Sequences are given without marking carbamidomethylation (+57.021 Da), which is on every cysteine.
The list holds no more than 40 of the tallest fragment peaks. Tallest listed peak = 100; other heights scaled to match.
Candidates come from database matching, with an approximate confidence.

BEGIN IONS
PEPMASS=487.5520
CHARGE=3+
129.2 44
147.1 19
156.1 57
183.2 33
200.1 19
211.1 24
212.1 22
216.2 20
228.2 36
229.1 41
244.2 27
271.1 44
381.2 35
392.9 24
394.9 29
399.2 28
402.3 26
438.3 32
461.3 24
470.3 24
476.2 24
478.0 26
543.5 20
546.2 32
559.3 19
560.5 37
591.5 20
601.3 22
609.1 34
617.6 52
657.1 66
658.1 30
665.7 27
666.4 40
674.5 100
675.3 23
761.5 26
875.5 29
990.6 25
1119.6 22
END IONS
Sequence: INNEDNSQFKDH
Confidence: firm
Mods: none
Calculated mass: 1459.6328 Da
Precursor mass error: +0.9 ppm
Bond coverage: 9 of 11
Cleavage: one end was not made by the enzyme
Peak labels: 674.5 -> y5 or y11²⁺, 156.1 -> y1, 617.6 -> y10²⁺, 271.1 -> y2, 560.5 -> y9²⁺, 228.2 -> b2, 381.2 -> y6²⁺, 438.3 -> y7²⁺, 546.2 -> y4, 875.5 -> y7, 399.2 -> y3, 761.5 -> y6, 990.6 -> y8, 211.1 -> b2-NH3, 1119.6 -> y9, 200.1 -> a2 or y3²⁺

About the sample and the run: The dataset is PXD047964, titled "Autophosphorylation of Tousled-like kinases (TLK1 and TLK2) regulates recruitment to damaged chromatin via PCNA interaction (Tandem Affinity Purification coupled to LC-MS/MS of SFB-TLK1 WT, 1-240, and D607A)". Organism: Homo sapiens. Proteins were digested with trypsin. Instrument | Orbitrap Fusion Lumos. MS2 resolution: low (0.5 m/z tolerance).